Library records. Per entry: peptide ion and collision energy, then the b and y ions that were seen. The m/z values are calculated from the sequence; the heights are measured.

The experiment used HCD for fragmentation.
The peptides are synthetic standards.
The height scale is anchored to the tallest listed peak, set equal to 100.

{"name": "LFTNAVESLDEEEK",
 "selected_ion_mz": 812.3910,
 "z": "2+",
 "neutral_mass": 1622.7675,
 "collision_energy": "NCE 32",
 "ms2": [[147.113, 11, "y1"], [261.160, 46, "b2"], [276.155, 13, "y2"], [362.207, 13, "b3"], [405.198, 13, "y3"], [534.241, 28, "y4"], [547.287, 8, "b5"], [649.268, 30, "y5"], [762.352, 18, "y6"], [849.384, 61, "y7"], [978.426, 100, "y8"], [1077.495, 60, "y9"], [1148.532, 32, "y10"], [1262.575, 26, "y11"], [1363.622, 31, "y12"]]}

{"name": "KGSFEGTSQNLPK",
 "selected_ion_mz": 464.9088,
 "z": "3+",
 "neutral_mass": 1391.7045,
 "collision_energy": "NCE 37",
 "ms2": [[147.113, 19, "y1"], [186.124, 6, "b2"], [244.166, 100, "y2"], [273.156, 5, "b3"], [275.137, 1, "b5^2"], [303.648, 1, "b6^2"], [354.172, 2, "b7^2"], [357.250, 10, "y3"], [397.688, 1, "b8^2"], [420.224, 26, "b4"], [471.293, 14, "y4"], [518.738, 1, "b10^2"], [549.267, 11, "b5"], [599.351, 9, "y5"], [606.288, 12, "b6"], [686.383, 19, "y6"], [707.336, 4, "b7"], [787.431, 2, "y7"], [794.368, 2, "b8"], [844.452, 2, "y8"], [922.427, 2, "b9"], [973.495, 1, "y9"], [1036.469, 2, "b10"]]}

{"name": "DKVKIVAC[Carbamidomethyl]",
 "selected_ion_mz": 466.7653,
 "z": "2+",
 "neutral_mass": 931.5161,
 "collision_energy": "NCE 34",
 "ms2": [[179.048, 100, "y1"], [244.129, 13, "b2"], [250.086, 36, "y2"], [342.226, 1, "b6^2"], [343.198, 12, "b3"], [349.154, 4, "y3"], [377.745, 1, "b7^2"], [409.252, 4, "y7^2"], [462.238, 2, "y4"], [471.293, 5, "b4"], [584.377, 6, "b5"], [590.333, 13, "y5"], [683.445, 9, "b6"], [689.401, 17, "y6"], [754.482, 12, "b7"]]}

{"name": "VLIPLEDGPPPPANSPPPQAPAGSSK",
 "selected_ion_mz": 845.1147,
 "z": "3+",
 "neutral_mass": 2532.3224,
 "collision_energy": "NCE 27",
 "ms2": [[147.113, 1, "y1"], [213.160, 30, "b2"], [234.145, 1, "y2"], [326.244, 11, "b3"], [378.198, 1, "y4"], [421.722, 6, "y9^2"], [423.297, 1, "b4"], [470.248, 22, "y10^2"], [518.775, 100, "y11^2"], [536.381, 1, "b5"], [546.288, 13, "y6"], [562.291, 6, "y12^2"], [617.325, 5, "y7"], [619.312, 1, "y13^2"], [665.423, 2, "b6"], [703.357, 1, "y15^2"], [745.384, 2, "y8"], [751.884, 6, "y16^2"], [780.450, 1, "b7"], [800.410, 5, "y17^2"], [837.472, 5, "b8"], [842.437, 17, "y9"], [848.936, 7, "y18^2"], [877.447, 2, "y19^2"], [934.524, 4, "b9"], [934.961, 1, "y20^2"], [939.489, 36, "y10"], [1031.577, 3, "b10"], [1036.542, 39, "y11"], [1104.550, 7, "y23^2"], [1123.574, 5, "y12"], [1128.630, 2, "b11"], [1161.092, 1, "y24^2"], [1237.617, 4, "y13"], [1296.720, 2, "b13"], [1308.654, 1, "y14"], [1405.707, 3, "y15"], [1410.763, 1, "b14"], [1497.795, 6, "b15"], [1502.760, 1, "y16"], [1599.812, 1, "y17"]]}

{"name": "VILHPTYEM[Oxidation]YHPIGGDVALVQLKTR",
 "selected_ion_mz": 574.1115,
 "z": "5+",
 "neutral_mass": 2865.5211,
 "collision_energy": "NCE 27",
 "ms2": [[175.119, 3, "y1"], [213.160, 17, "b2"], [276.167, 3, "y2"], [323.206, 3, "y5^2"], [331.205, 1, "b6^2"], [372.740, 9, "y6^2"], [404.262, 7, "y3"], [429.282, 7, "y7^2"], [463.303, 3, "b4"], [464.801, 11, "y8^2"], [489.628, 7, "y14^3"], [514.335, 3, "y9^2"], [517.346, 9, "y4"], [589.669, 1, "y16^3"], [600.359, 1, "y11^2"], [628.870, 6, "y12^2"], [638.680, 1, "y17^3"], [645.404, 18, "y5"], [681.695, 3, "y18^3"], [733.938, 21, "y14^2"], [736.049, 5, "y19^3"], [744.473, 10, "y6"], [769.732, 4, "y20^3"], [802.083, 100, "y21^3"], [857.557, 4, "y7"], [920.440, 11, "b16^2"], [928.594, 3, "y8"], [969.975, 4, "b17^2"], [1005.493, 4, "b18^2"], [1103.570, 2, "y19^2"], [1154.094, 2, "y20^2"]]}

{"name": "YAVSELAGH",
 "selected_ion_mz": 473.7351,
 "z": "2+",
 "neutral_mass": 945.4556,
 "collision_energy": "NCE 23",
 "ms2": [[156.077, 7, "y1"], [213.098, 8, "y2"], [235.108, 100, "b2"], [263.635, 1, "y5^2"], [284.135, 9, "y3"], [307.151, 1, "y6^2"], [334.176, 18, "b3"], [356.685, 17, "y7^2"], [392.203, 1, "y8^2"], [397.219, 11, "y4"], [421.208, 3, "b4"], [526.262, 12, "y5"], [550.251, 2, "b5"], [613.294, 69, "y6"], [663.335, 1, "b6"], [712.362, 70, "y7"], [734.372, 1, "b7"], [783.400, 17, "y8"], [791.393, 1, "b8"]]}

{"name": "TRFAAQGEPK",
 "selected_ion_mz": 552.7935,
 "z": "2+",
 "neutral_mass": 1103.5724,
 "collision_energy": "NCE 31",
 "ms2": [[147.113, 8, "y1"], [244.166, 73, "y2"], [258.156, 1, "b2"], [430.230, 3, "y4"], [476.262, 2, "b4"], [547.299, 4, "b5"], [629.325, 1, "y6"], [675.357, 8, "b6"], [700.362, 1, "y7"], [732.379, 10, "b7"], [847.431, 5, "y8"], [861.421, 100, "b8"]]}

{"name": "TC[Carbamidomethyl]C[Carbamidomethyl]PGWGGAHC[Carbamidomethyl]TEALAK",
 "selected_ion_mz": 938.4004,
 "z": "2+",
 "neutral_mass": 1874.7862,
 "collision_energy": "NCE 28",
 "ms2": [[147.113, 11, "y1"], [218.150, 19, "y2"], [262.086, 32, "b2"], [331.234, 9, "y3"], [402.271, 12, "y4"], [422.116, 39, "b3"], [531.314, 2, "y5"], [576.190, 8, "b5"], [632.361, 3, "y6"], [679.320, 8, "y13^2"], [727.846, 100, "y14^2"], [762.270, 18, "b6"], [773.287, 7, "b14^2"], [792.392, 14, "y7"], [807.861, 77, "y15^2"], [819.291, 4, "b7"], [829.829, 3, "b15^2"], [865.348, 8, "b16^2"], [887.877, 10, "y16^2"], [947.350, 4, "b9"], [1000.488, 3, "y9"], [1057.510, 16, "y10"], [1084.409, 6, "b10"], [1114.531, 68, "y11"], [1300.610, 11, "y12"], [1357.632, 8, "y13"], [1454.685, 68, "y14"], [1474.530, 7, "b13"], [1545.567, 3, "b14"], [1614.715, 6, "y15"], [1658.651, 6, "b15"]]}

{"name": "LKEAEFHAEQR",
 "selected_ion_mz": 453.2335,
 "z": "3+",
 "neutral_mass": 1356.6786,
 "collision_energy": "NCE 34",
 "ms2": [[175.119, 31, "y1"], [242.186, 10, "b2"], [303.178, 50, "y2"], [320.662, 54, "y5^2"], [371.229, 7, "b3"], [394.196, 36, "y6^2"], [432.220, 31, "y3"], [458.717, 14, "y7^2"], [494.236, 50, "y8^2"], [503.257, 100, "y4"], [558.757, 75, "y9^2"], [622.805, 53, "y10^2"], [640.316, 64, "y5"], [718.377, 4, "b6"], [787.385, 33, "y6"], [916.427, 16, "y7"], [987.464, 15, "y8"], [1116.507, 6, "y9"]]}